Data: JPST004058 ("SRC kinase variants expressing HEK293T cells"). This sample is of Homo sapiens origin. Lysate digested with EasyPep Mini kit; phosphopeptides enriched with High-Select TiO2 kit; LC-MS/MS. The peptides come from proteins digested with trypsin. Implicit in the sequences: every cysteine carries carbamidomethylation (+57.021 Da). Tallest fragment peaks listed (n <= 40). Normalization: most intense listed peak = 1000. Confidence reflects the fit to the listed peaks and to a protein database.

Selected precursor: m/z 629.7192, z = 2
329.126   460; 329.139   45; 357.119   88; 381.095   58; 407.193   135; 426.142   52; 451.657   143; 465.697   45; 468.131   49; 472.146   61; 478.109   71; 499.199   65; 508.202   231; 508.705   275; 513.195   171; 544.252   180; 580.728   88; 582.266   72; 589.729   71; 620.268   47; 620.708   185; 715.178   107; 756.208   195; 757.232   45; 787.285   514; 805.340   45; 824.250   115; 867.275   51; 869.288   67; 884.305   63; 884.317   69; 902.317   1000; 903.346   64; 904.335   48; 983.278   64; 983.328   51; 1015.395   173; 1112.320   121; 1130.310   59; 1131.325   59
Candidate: Y[Phospho]LDY[Phospho]HMEK, probability 99%
Modifications: phosphorylation on Y1 and phosphorylation on Y4
Monoisotopic mass: 1257.4178 Da
Precursor mass error: +4.8 ppm
Share of listed intensity explained: 73%
Backbone bonds with an ion: 7 of 7
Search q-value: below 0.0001
Precursor neutral mass: 1257.424 Da
What each peak is: 902.317 y6, 787.285 y5, 329.126 a2, 508.705 y7++ iso1, 508.202 y7++, 620.708 precursor-H2O++, 544.252 y4, 1015.395 y7, 451.657 y6++, 407.193 y3, 1112.320 b7, 715.178 b4, 357.119 b2, 580.728 precursor-H3PO4++, 499.199 y7-H2O++, 983.278 b6, 884.305 y6-H2O, 472.146 b3, 381.095 internal Y[Phospho]H